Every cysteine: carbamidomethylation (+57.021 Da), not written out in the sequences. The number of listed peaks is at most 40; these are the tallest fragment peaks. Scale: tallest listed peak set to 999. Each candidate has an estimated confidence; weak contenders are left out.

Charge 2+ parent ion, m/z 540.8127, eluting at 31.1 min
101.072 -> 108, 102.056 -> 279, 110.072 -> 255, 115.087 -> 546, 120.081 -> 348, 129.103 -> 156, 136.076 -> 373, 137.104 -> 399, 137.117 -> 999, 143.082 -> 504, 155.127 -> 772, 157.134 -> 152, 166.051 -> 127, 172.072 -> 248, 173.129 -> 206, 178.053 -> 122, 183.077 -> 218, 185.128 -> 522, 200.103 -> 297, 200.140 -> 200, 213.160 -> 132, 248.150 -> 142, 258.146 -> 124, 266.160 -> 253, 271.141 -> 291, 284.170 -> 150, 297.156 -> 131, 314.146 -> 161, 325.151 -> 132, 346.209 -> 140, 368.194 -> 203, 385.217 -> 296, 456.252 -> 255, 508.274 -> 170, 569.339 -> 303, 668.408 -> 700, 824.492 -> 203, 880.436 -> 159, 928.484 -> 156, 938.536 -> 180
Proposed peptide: AANGVVLATEK[+8.0142]
Certainty: 99%
Lower-ranked matches: none in contention
PTMs: a heavy SILAC label on K11
Formula: C40[13C]6H81N11[15N]2O16
Monoisotopic mass: 1079.6066 Da
Precursor mass error: +3.9 ppm
Share of listed intensity explained: 64%
Cleavages seen: 9 of 10
Source protein: Proteasome subunit alpha type-2 (PSMA2, P25787)
Location: 40-50
Neutral mass: 1079.611 Da
Order taken from the database: none
Assignments: y(1) (155.127); y(2) (284.170); y(3) (385.217); y(4) (456.252); y(5) (569.339); y(6) (668.408); y(8) (824.492); y(9) (938.536); b(2) (143.082); b(4) (314.146); y(1)-H2O (137.117); y(2)-H2O (266.160); y(3)-NH3 (368.194); a(2) (115.087); int. LA-CO (157.134); int. NG (172.072); int. LA (185.128); int. VL (213.160); int. NGV (271.141); imm. E (102.056)

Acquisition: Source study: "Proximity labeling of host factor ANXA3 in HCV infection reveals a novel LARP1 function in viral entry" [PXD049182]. Experimental condition: organism: Homo sapiens; hepatitis C virus; strain: Huh7.5; material: cell lysate streptavidin pull-down; extract: biotinylated proteins, streptavidin enrichment, in-gel trypsin digest. Proteins were subjected to digestion with trypsin. Data were collected with HCD fragmentation on Q Exactive.